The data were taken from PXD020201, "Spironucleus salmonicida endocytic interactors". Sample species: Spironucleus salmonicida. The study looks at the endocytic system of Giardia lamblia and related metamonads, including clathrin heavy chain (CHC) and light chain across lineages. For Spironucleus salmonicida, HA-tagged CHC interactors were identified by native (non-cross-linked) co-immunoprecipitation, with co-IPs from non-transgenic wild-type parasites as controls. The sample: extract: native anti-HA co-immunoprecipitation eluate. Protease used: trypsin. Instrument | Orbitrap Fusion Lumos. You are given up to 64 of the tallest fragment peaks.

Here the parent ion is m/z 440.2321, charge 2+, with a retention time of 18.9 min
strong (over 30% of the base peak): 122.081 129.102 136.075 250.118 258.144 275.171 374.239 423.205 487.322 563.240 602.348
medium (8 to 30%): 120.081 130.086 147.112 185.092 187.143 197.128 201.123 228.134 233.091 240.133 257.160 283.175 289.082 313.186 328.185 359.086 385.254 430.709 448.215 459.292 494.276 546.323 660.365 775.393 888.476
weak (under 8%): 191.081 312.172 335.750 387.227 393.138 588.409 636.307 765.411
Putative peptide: NYDLVQK
P(correct): 0.99
Formula: C39H62N10O13; Calculated monoisotopic mass: 878.4498 Da; Precursor mass error: -0.2 ppm; Matched intensity: 50%; Measured neutral mass: 878.450 Da; Stretches of unproven order: none
Interpreted peaks: 129.10 (y_1-H2O+); 130.09 (y_1-NH3+); 136.08 (imm(Y)); 147.11 (y_1+); 228.13 (int. VQ); 250.12 (a_2+); 257.16 (y_2-H2O+); 258.14 (y_2-NH3+); 275.17 (y_2+); 328.19 (int. DLV); 374.24 (y_3+); 393.14 (b_3+); 487.32 (y_4+); 602.35 (y_5+); 765.41 (y_6+)